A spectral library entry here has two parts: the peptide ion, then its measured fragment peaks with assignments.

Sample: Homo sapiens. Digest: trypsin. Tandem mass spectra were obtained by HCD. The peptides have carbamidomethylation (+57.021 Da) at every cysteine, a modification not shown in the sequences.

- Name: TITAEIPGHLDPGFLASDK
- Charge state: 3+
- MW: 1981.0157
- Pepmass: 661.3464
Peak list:
142.123[6] 143.118[8] 145.098[9](int(TA-CO)) 147.113[10](y1) 155.082[3](int(PG))
157.134[3] 169.134[3] 173.093[19](int(TA)) 173.129[4] 175.120[8]
183.150[5](int(IP-CO)) 187.145[100](a2) 197.128[4](b2-H2O) 201.087[4](int(AE)) 201.124[4]
211.145[8](int(IP)) 215.140[25](b2) 262.142[4](y2) 283.145[11] 292.141[6](int(PGH))
298.175[3](b3-H2O) 302.135[31](int(TAE)) 311.140[4] 316.191[3](b3) 349.173[6](y3)
369.217[3](b4-H2O) 378.207[8] 387.227[3](b4) 405.226[5](int(IPGH)) 415.225[4]
419.205[3] 420.209[7](y4) 520.253[22](int(PGHLD)) 533.300[4](y5) 548.247[24]
600.307[8](y11(2+)) 603.314[3] 633.339[9] 658.354[9] 668.347[4](y13-H2O(2+))
677.345[36](y13(2+)) 688.334[4] 718.340[4] 733.890[7](y14(2+)) 737.387[3](y7)
755.409[8] 795.361[3] 816.433[3](y8-H2O) 821.399[3] 831.451[3]
833.933[3](y16(2+)) 834.438[48](y8) 842.437[5] 865.416[6] 884.457[7](y17(2+))
934.476[7] 949.465[9](y9) 989.516[3] 998.566[8] 1012.476[8]
1062.548[8](y10) 1207.579[3] 1256.636[4](y12) 1353.684[17](y13)
Confidence in the match: 99%

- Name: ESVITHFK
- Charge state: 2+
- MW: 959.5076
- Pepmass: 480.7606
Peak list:
70.066[23] 72.082[68](imm. V) 74.061[3](imm. T) 84.045[11](imm. E-H2O) 84.082[17](imm. K-NH3)
86.097[100](imm. L/I) 88.040[5] 90.056[4] 101.072[3] 102.056[15](a1)
110.072[22](imm. H) 115.087[3] 120.081[15](imm. F) 126.056[4] 129.103[18](y1-H2O)
130.087[10](y1-NH3) 136.076[3] 143.119[10] 147.113[16](y1) 159.113[5](int(SV-CO))
171.077[9] 171.113[2] 175.119[9] 181.061[2] 185.056[2]
185.165[7] 187.109[2](int(SV)) 189.088[9](a2) 199.072[15](b2-H2O) 199.181[8]
201.125[3] 217.083[10](b2) 239.115[15](int(TH)) 245.078[4] 252.134[4]
255.136[2] 270.145[4] 280.130[3] 285.135[6](int(HF)) 294.182[16](y2)
296.624[2] 298.141[7](b3-H2O) 323.191[5](y5(2+)) 334.190[3](int(ITH-H2O)) 352.200[6](int(ITH))
366.671[4] 367.172[11] 372.226[2] 380.687[3] 386.182[7](int(THF))
414.245[5] 431.242[13](y3) 448.743[3] 471.758[5](p-H2O(2+)) 499.270[3](int(ITHF))
532.290[31](y4) 563.297[3] 587.230[3] 592.240[7] 636.287[2]
645.373[21](y5) 733.337[4] 739.272[3] 744.447[5](y6)
Confidence in the match: 99%

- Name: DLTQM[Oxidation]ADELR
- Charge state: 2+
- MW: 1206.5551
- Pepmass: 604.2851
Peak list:
84.045[27](imm. E-H2O) 84.082[45] 86.097[98](imm. L/I) 88.040[7](a1) 101.072[22](imm. Q)
102.056[14](imm. E) 110.072[43] 119.082[13] 120.081[31] 129.103[63]
130.066[7] 130.087[19] 133.043[9] 136.076[22] 141.103[22]
143.118[7] 147.113[25] 155.082[8] 157.134[13] 158.093[7](y1-NH3)
159.092[7] 169.097[14] 173.129[7] 175.119[42](y1) 183.114[7]
185.093[7] 185.129[24] 185.166[7] 186.088[10] 195.074[10]
201.124[100](a2) 204.135[8] 212.103[9] 213.088[14] 215.140[8]
217.135[10] 229.119[41](b2) 230.114[24] 249.160[11] 258.145[7]
284.197[12] 288.204[29](y2) 312.154[12](b3-H2O) 330.167[9](b3) 417.248[20](y3)
430.701[15](y7-H2O(2+)) 463.708[14] 490.225[9](y8(2+)) 532.277[17](y4) 534.249[7]
619.331[9] 663.289[14] 686.349[30](y6-CH4SO) 746.326[9] 750.346[43](y6)
797.387[9] 810.325[12] 814.407[17](y7-CH4SO) 859.404[9] 861.380[7](y7-NH3)
878.409[13](y7) 915.456[18](y8-CH4SO) 932.464[14] 979.449[13](y8)
Confidence in the match: 99%

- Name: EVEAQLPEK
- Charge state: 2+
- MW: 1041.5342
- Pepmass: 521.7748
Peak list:
84.045[22](imm. E-H2O) 84.082[27](imm. K-NH3) 86.072[10] 86.097[56](imm. L/I) 87.080[21]
101.072[17](imm. Q) 102.056[48](a1) 110.072[33] 112.088[11] 120.081[57]
129.103[46](y1-H2O) 130.087[14](y1-NH3) 136.076[13] 141.066[10] 142.051[11]
147.113[31](y1) 157.134[14] 175.120[61] 183.076[7] 183.113[77]
185.093[9] 200.103[10] 201.088[10] 201.124[70](a2) 211.108[34](b2-H2O)
226.071[64] 227.069[15] 227.103[18] 229.118[12](b2) 243.113[19]
271.108[15] 286.152[38] 288.135[16] 304.163[18] 311.135[23](int(EAQ-H2O))
312.183[12] 329.147[11](int(EAQ)) 340.151[19](b3-H2O) 342.096[19] 370.092[37]
373.209[100](y3) 385.153[9] 411.186[8](b4-H2O) 411.247[14] 420.654[8]
430.167[9] 432.225[8] 456.665[18] 483.185[8] 486.294[23](y4)
490.234[14] 491.708[10] 498.739[18] 513.211[12] 540.289[11]
541.292[15] 597.324[9](y5-NH3) 611.329[11] 612.332[16] 674.347[19]
685.389[25](y6) 726.372[15] 796.418[8](y7-H2O) 814.430[26](y7)
Confidence in the match: 99%